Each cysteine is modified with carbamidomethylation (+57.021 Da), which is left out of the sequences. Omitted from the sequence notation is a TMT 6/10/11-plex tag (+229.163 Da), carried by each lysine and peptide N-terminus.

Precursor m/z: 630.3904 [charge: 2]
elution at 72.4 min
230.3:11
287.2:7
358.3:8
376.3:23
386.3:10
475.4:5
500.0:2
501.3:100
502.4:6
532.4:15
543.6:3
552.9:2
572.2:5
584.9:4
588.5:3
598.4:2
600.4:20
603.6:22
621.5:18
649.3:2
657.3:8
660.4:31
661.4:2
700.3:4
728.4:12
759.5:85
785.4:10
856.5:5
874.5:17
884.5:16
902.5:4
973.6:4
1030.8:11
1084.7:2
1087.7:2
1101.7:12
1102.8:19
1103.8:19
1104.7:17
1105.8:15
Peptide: GVDVGAGVK (prob. 99%)
Mods: only the fixed ones; Formula: C50[13C]8H100N12[15N]2O16; Monoisotopic mass: 1258.7651 Da; Share of listed intensity explained: 75%; Backbone bonds with an ion: 8 of 8; From protein: Rubrerythrin family protein (PAPYR_10151, A0ABQ8U6J6); Location: 128-136; Protein's organism: Paratrimastix pyriformis; Neutral mass: 1258.766 Da; Order not fixed by the main ion series: none
Identified fragments: 287.2: b1; 358.3: a2 or y1-18; 376.3: y1; 386.3: b2; 475.4: y2; 501.3: b3; 502.4: b3 isotope; 532.4: y3; 600.4: b4; 603.6: y4; 621.5: p-18(2+); 657.3: b5; 660.4: y5; 661.4: y5 isotope; 700.3: a6; 728.4: b6; 759.5: y6; 785.4: b7; 874.5: y7; 884.5: b8; 973.6: y8

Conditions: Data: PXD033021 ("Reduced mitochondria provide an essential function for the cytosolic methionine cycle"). In terms of species, the sample is from Paratrimastix pyriformis. Sample conditions: material: cells; tmt channels: differential centrifugation subcellular fractions (LOPIT). Protease for the digest: trypsin. Acquisition details: instrument Orbitrap Fusion, fragmentation CID. Fragment masses are of low resolution, good to about 0.5 m/z.